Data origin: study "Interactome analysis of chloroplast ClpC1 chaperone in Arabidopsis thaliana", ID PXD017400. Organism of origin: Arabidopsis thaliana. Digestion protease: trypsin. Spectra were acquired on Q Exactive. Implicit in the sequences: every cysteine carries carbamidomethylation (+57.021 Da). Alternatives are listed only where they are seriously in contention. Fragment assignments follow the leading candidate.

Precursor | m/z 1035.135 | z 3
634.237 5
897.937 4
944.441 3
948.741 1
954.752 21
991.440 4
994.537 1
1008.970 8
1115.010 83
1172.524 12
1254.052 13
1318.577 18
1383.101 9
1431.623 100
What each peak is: y16^2 at 944.441, y17^2 +E at 1008.970, y19^2 +PD at 1115.010, y20^2 +D at 1172.524, y21^2 +Y at 1254.052, y22^2 +E at 1318.577, y23^2 +E at 1383.101, y24^2 +P at 1431.623, y24^3 at 954.752, internal PEEYD at 634.237
Call: IQPEEYDPDEYAIQRNEDESSSYGLR
ID confidence: 90%
Molecular formula: C132H195N35O52 | Calculated monoisotopic mass: 3102.3690 Da | Explained intensity: 97% | Measured neutral mass: 3102.383 Da | Residues whose order the peaks leave open: I1-Q2, P8-D9, Y11-R26